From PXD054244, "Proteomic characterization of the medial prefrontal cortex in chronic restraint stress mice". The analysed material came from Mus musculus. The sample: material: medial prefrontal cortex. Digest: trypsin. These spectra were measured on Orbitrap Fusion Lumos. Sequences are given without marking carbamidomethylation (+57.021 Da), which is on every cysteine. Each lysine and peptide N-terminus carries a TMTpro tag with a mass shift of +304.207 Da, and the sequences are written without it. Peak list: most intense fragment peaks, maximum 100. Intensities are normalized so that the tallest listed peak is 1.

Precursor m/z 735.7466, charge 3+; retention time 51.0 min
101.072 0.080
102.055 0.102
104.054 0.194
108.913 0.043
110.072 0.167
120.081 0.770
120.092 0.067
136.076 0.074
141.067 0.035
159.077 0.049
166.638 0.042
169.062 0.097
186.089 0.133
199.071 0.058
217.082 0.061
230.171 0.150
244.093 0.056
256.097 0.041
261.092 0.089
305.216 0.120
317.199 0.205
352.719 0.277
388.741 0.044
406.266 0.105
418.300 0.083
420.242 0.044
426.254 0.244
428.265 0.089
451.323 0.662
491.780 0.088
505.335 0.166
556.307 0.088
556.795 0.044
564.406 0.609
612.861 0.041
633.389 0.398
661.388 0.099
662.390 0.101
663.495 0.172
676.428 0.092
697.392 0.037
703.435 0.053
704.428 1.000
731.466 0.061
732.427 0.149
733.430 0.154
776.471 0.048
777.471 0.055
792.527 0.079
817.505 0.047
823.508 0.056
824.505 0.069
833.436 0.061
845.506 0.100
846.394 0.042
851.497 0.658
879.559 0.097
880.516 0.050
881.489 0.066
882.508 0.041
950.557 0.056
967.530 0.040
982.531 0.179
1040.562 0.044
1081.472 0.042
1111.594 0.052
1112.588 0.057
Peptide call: TVQAFMEGSASEVLK
Confidence: 99%
Not ruled out: nothing close
Modifications: only the fixed ones
Monoisotopic mass: 2204.2008 Da
Mass error: +7.8 ppm
Share of listed intensity explained: 60%
Cleavages seen: 11 of 14
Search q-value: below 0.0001
From protein: Spermatogenesis-associated serine-rich protein 2 (Spats2, Q8K1N4)
Position in protein: 65-79
Species: Mus musculus
Measured neutral mass: 2204.218 Da
Order not fixed by the main ion series: G8-A10, E12-V13
Assigned peaks: 451.323 y1; 564.406 y2; 792.527 y4; 879.559 y5; 406.266 b1; 505.335 b2; 633.389 b3; 704.428 b4; 851.497 b5; 982.531 b6; 1111.594 b7; 823.508 a5; 141.067 internal SA-H2O; 159.077 internal SA; 199.071 internal SE-H2O; 217.082 internal SE; 261.092 internal ME; 101.072 imm. Q; 102.055 imm. E; 104.054 imm. M; 120.081 imm. F; 305.216 whole tag; 1112.588 b7 M+1